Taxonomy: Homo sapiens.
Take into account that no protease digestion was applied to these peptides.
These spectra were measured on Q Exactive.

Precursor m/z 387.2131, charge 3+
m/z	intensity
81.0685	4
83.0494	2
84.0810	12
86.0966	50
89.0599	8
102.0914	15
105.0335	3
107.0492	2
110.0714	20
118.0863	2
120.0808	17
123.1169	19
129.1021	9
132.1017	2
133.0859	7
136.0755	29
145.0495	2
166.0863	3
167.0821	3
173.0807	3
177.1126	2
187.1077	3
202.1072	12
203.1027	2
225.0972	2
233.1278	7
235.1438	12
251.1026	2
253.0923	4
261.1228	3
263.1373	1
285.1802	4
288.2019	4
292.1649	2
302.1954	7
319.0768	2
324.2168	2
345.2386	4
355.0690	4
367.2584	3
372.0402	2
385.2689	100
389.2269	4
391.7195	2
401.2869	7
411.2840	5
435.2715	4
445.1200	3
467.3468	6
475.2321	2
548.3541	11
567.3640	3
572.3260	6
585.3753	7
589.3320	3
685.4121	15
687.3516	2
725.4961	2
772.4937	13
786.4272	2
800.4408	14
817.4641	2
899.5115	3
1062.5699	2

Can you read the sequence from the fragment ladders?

The precursor ion (m/z 387.2131, charge 3+) has a neutral mass of 1158.617 Da.

y series from the C-terminal end, starting value H2O + H+ (19.018):
y1 132.1017: +113.0839 = L/I
y2 288.2019: +156.1002 = R
y3 401.2869: +113.0850 = L/I
y4 548.3541: +147.0672 = F
y5 685.4121: +137.0580 = H
y6 800.4408: +115.0287 = D
y7 899.5115: +99.0707 = V
y8 1062.5699: +163.0584 = Y
Mass difference, last y ion to MH+: 97.05 = P

The matched peptide is PYVDHFLRL, calculated mass 1158.619 Da. The ladders do not distinguish L from I.

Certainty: 0.99
Fragment matches: 86.0966 imm L/I, 110.0714 imm H, 120.0808 imm F, 132.1017 y1, 136.0755 imm Y, 233.1278 a2, 261.1228 b2, 288.2019 y2, 391.7195 y6-H2O 2+, 401.2869 y3, 548.3541 y4, 685.4121 y5, 800.4408 y6, 899.5115 y7, 1062.5699 y8